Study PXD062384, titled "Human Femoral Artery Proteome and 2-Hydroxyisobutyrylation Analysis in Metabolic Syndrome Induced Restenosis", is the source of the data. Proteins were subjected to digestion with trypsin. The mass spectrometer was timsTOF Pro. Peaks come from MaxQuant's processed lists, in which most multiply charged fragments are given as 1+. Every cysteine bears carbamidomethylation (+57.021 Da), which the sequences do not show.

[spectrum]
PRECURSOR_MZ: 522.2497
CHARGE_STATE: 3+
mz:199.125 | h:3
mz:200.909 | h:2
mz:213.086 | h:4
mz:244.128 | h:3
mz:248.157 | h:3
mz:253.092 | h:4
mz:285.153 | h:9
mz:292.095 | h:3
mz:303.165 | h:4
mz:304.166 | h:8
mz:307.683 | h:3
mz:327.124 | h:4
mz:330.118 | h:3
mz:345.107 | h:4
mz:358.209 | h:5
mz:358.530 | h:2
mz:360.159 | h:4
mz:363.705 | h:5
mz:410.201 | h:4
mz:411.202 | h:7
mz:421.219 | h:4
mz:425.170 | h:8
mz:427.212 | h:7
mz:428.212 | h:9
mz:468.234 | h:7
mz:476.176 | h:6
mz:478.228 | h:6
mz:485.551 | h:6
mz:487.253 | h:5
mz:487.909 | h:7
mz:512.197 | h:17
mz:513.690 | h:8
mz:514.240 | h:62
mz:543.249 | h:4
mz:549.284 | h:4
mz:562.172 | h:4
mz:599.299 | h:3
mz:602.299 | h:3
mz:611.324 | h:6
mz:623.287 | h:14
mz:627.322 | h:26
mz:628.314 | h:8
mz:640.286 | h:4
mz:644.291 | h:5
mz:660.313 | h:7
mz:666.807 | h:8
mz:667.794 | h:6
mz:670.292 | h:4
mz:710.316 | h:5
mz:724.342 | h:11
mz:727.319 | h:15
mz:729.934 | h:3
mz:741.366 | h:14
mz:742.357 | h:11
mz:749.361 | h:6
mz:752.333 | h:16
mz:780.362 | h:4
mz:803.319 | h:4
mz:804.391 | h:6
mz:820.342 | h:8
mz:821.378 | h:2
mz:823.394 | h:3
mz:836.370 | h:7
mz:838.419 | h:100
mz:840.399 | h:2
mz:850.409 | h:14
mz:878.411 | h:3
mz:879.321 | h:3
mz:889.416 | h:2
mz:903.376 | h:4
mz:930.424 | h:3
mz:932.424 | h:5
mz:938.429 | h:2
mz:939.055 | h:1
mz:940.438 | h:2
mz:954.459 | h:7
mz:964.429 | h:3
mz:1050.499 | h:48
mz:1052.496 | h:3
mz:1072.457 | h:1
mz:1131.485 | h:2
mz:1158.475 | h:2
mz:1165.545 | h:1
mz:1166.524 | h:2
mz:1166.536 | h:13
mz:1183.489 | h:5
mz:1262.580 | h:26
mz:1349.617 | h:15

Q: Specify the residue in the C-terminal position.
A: R (arginine).

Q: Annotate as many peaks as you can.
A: 427.212 = y3+ +HDR | 514.240 = y4+ +S | 627.322 = y5+ +L | 741.366 = y6+ +N | 838.419 = y7+ +P | 1050.499 = y9+ +PD | 1165.545 = y10+ +D | 1262.580 = y11+ +P | 1349.617 = y12+ +S | 303.165 = b3+ +SKS | 727.319 = b7+ | 938.429 = b9+ +PN | 724.342 = y6-NH3+ | 821.378 = y7-NH3+ | 411.202 = y7-NH3++ | 623.287 = y11-NH3++ | 666.807 = y12-NH3++ | 285.153 = b3-H2O+ | 213.086 = internal-PD | 253.092 = internal-HD | 425.170 = internal-PDPD | 428.212 = internal-KSPD

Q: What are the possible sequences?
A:
1) SKSPDPDPNLSHDR (prob. 99%)